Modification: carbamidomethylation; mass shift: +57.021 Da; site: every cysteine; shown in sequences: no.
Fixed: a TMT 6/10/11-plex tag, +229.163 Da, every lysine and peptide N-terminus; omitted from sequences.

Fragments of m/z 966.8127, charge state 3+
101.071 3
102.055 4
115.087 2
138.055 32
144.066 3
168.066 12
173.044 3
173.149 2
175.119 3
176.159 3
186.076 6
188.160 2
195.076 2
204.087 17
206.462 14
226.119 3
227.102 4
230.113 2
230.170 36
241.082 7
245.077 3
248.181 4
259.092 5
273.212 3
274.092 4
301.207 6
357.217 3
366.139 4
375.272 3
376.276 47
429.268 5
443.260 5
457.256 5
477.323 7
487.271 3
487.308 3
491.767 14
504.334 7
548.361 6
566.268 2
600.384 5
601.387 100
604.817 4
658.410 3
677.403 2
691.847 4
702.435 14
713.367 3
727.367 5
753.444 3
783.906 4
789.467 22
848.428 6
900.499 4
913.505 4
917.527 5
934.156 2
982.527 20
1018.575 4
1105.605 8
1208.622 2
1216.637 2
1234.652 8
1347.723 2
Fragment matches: {"y1": 376.28, "y2": 504.33, "y3": 601.39, "y4": 702.44, "y5": 789.47, "y6": 917.53, "y7": 1018.58, "y8": 1105.61, "y9": 1234.65, "y10": 1347.72, "b1": 301.21, "b2": 429.27, "b4++": 357.22, "b6": 913.51, "b6++": 457.26, "y2-NH3": 487.31, "y6-NH3": 900.50, "y9-H2O": 1216.64, "b7-H3PO4": 982.53, "b7-H3PO4++": 491.77, "b9-H3PO4": 1208.62, "b9-H3PO4++": 604.82, "b11-H3PO4++": 691.85, "b12-H3PO4++": 727.37, "b13-H3PO4++": 783.91, "b14-H3PO4++": 848.43, "a1": 273.21, "parent-H3PO4+++": 934.16, "PQ internal": 226.12, "PE internal": 227.10, "TQ internal": 230.11, "imm(Q)": 101.07, "imm(E)": 102.06, "intact tag": 230.17}
Assignment: AQQRAES[Phospho]PESSAIESTQSTPQK
Confidence in the match: 99%
Mods: phosphorylation on S7
Elemental formula: C111[13C]8H199N32[15N]2O47P
Precursor mass error: -0.4 ppm
Matched intensity: 68%
Taxon: Homo sapiens
Residues the ladder does not order: Q3-R4, A5-E6, S7-A12

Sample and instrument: Species: Homo sapiens. The sample: strain: MCF-7; material: cells; mixed conditions: estrogen; estrogen plus rapamycin. The mass spectrometer used for acquisition was Q Exactive.